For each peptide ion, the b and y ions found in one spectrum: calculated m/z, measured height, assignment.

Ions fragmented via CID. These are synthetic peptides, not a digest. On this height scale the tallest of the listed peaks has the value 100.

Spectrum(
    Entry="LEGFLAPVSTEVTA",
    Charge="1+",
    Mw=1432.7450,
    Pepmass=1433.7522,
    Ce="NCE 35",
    m_z=np.array([560.308,607.293,631.345,728.398,803.415,827.466,874.452,914.498,987.536,1015.546,1134.604,1144.589,1191.626,1243.657,1320.668,1344.705]),
    y=np.array([1,2,5,2,100,27,29,9,7,12,4,35,14,88,2,43]),
    ion=["b5","y6","b6","b7","y8","b8","y9","b9","y10","b10","y11","b11","y12","b12","y13","b13"]
)

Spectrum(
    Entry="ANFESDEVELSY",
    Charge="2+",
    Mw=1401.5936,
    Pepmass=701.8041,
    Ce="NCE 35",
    m_z=np.array([269.113,333.156,382.197,462.198,511.240,549.230,610.308,664.257,739.351,793.300,854.378,892.368,941.410,1021.411,1070.452,1134.495,1221.527]),
    y=np.array([67,7,40,27,87,13,47,20,20,27,20,87,33,67,7,100,60]),
    ion=["y2","b3","y3","b4","y4","b5","y5","b6","y6","b7","y7","b8","y8","b9","y9","b10","b11"]
)

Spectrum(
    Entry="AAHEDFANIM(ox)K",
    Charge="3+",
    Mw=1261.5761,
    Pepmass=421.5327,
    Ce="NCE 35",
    m_z=np.array([147.113,261.141,262.609,280.140,294.148,296.660,336.143,370.194,371.661,407.232,409.183,428.683,485.225,492.229,521.275,524.210,558.743,560.758,592.312,596.277,671.278,739.381,742.315,856.358]),
    y=np.array([5,16,3,3,14,18,29,6,71,34,5,3,8,1,100,10,8,3,21,3,34,1,12,5]),
    ion=["y1","y4(2+)","b5(2+)","b3","y2","y5(2+)","b6(2+)","y6(2+)","b7(2+)","y3","b4","b8(2+)","b9(2+)","y8(2+)","y4","b5","b10(2+)","y9(2+)","y5","y10(2+)","b6","y6","b7","b8"]
)